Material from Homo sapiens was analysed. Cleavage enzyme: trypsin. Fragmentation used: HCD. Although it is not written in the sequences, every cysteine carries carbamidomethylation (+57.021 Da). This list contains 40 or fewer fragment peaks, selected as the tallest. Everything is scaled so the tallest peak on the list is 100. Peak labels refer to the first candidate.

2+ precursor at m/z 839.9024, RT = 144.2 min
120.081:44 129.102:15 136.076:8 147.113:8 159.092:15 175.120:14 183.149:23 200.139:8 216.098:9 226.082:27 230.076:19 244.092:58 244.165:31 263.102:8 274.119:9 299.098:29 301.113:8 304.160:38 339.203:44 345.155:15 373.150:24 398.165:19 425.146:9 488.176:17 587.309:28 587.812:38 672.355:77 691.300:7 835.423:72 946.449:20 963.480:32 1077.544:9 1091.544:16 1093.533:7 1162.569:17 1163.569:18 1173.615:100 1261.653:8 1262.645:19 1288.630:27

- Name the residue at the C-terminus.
  K (lysine).

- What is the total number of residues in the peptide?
  It has 14 residues.

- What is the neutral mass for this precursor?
  Subtract 1.00728 from the m/z and multiply the result by 2: 1677.790 Da.

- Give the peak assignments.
  y10 = 1173.615; y6 = 672.355; y7 = 835.423; b2 = 244.092; imm. F = 120.081; internal PLQ = 339.203; y10^2 isotope = 587.812; y8 = 963.480; y2 = 244.165; y10^2 = 587.309; b2-18 = 226.082; y11 = 1288.630; b3-18 = 373.150; y8-17 = 946.449; b4-18 = 488.176; y1-18 = 129.102; a2 = 216.098; y1 = 147.113; internal FD = 263.102; imm. Y = 136.076

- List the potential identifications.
  ENFDPLQYPETTPK - 0.99

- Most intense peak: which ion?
  m/z: 1173.615 | Ion: y10 | Description: the last 10 residues (PLQYPETTPK), charge 1+

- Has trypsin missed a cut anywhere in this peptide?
  There are none.